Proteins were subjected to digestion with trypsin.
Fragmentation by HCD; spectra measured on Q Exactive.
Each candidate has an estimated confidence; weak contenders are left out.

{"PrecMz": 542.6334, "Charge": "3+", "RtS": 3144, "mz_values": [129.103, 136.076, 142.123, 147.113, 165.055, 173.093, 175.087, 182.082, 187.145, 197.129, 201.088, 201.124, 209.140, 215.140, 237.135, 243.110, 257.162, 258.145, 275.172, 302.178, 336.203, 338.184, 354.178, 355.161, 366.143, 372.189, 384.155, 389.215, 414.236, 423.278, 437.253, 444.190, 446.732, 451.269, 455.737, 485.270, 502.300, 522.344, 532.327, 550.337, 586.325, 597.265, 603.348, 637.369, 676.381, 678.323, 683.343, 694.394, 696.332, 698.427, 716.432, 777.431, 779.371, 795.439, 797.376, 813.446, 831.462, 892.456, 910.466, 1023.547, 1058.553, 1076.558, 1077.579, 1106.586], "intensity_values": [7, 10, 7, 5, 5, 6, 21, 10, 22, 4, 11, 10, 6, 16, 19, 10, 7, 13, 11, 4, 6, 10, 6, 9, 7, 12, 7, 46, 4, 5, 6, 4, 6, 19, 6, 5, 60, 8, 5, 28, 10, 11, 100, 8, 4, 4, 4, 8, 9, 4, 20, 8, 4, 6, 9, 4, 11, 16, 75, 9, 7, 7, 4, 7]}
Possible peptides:
1. LTVHVSGTDLTLNQK, probability 99%
Modified residues: none
Formula: C70H120N20O24
Intensity explained: 81%
Backbone bonds with an ion: 12 of 14
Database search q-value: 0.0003
Peak annotations:
129.103  y1-H2O
147.113  y1
187.145  a2
197.129  b2-H2O
201.124  int(TV)
209.140  int(VH-CO)
215.140  b2
237.135  int(VH)
243.110  int(NQ)
257.162  y2-H2O
258.145  y2-NH3
275.172  y2
302.178  y5++
336.203  int(VHV)
338.184  int(TVH)
372.189  y3-NH3
389.215  y3
437.253  int(TVHV)
446.732  b9-H2O++
451.269  b4
455.737  b9++
485.270  y4-NH3
502.300  y4
522.344  a5
532.327  b5-H2O
550.337  b5
586.325  y5-NH3
603.348  y5
637.369  b6
676.381  b7-H2O
694.394  b7
698.427  y6-H2O
716.432  y6
777.431  b8-H2O
795.439  b8
813.446  y7-H2O
831.462  y7
892.456  b9-H2O
910.466  b9
1023.547  b10
1058.553  y10-H2O
1076.558  y10
1106.586  b11-H2O